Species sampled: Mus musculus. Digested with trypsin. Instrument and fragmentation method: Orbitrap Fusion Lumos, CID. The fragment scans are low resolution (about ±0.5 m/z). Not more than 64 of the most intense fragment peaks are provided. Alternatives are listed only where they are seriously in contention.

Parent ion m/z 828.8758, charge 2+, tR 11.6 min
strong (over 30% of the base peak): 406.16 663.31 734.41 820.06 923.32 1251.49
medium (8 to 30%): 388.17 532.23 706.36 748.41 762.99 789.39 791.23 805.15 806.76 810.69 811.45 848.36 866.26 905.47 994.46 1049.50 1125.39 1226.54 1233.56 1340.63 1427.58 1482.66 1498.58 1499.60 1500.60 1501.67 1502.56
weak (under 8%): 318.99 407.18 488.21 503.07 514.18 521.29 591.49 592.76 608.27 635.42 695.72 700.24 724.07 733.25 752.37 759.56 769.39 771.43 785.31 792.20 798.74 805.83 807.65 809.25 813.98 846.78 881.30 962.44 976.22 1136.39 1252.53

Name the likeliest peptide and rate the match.
#1 (tmt)-SNTMAGGGGSSDSSGR (confidence 0.99)

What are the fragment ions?
y3+ (318.99), y4-H2O+ (388.17), y4+ (406.16), y4+ 13C (407.18), y5-H2O+ (503.07), b3-H2O+ (514.18), y5+ (521.29), b3+ (532.23), y6+ (608.27), a4+ (635.42), b4+ (663.31), a5+ (706.36), b5+ (734.41), y8+ (752.37), b6+ (791.23), y9+ (809.25), precursor-H2O++ (820.06), b7+ (848.36), y10+ (866.26), b8+ (905.47), y11+ (923.32), b9+ (962.44), y12-H2O+ (976.22), y12+ (994.46), b10+ (1049.50), y13+ (1125.39), b11+ (1136.39), y14+ (1226.54), b12-H2O+ (1233.56), b12+ (1251.49), b12+ 13C (1252.53), y15+ (1340.63), b15+ (1482.66)

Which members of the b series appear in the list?
b3, b4, b5, b6, b7, b8, b9, b10, b11, b12 and b15.

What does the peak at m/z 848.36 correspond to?
m/z 848.36 is identified as b7+, representing the first 7 residues (SNTMAGG), charge 1+.